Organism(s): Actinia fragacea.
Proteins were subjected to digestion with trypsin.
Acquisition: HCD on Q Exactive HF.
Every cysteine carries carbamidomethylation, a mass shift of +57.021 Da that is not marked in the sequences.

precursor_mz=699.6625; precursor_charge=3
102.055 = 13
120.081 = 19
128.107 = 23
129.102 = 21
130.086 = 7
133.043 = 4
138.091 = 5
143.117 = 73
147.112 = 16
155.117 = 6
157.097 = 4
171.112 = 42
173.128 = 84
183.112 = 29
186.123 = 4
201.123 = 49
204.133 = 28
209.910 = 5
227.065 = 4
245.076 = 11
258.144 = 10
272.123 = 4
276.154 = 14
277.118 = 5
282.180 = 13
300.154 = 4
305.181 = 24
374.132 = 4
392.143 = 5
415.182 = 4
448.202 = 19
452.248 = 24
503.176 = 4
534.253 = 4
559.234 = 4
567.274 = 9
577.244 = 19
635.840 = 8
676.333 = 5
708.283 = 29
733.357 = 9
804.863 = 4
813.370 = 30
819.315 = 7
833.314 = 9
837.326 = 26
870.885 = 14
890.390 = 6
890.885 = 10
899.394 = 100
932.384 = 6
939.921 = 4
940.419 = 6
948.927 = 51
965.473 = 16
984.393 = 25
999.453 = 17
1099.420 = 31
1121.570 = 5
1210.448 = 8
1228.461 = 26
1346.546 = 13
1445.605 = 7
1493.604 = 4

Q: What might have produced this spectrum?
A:
  VTVGDCNTERPGMIDFTGK, 99%

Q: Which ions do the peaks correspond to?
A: 147.112 -> y1, 204.133 -> y2, 305.181 -> y3, 452.248 -> y4, 567.274 -> y5, 965.473 -> y9, 1121.570 -> y10, 676.333 -> y12++, 733.357 -> y13++, 813.370 -> y14++, 870.885 -> y15++, 899.394 -> y16++, 948.927 -> y17++, 999.453 -> y18++, 201.123 -> b2, 129.102 -> y1-H2O, 130.086 -> y1-NH3, 186.123 -> y2-H2O, 804.863 -> y14-NH3++, 890.390 -> y16-H2O++, 890.885 -> y16-NH3++, 939.921 -> y17-H2O++, 940.419 -> y17-NH3++, 183.112 -> b2-H2O, 282.180 -> b3-H2O, 173.128 -> a2, 157.097 -> internal VG, 258.144 -> internal TVG, 272.123 -> internal VGD, 102.055 -> imm(E), 120.081 -> imm(F), 133.043 -> imm(C(cam))

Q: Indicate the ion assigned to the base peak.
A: The ion observed at m/z 899.394 is y16++. It represents the last 16 residues (GDCNTERPGMIDFTGK), charge 2+.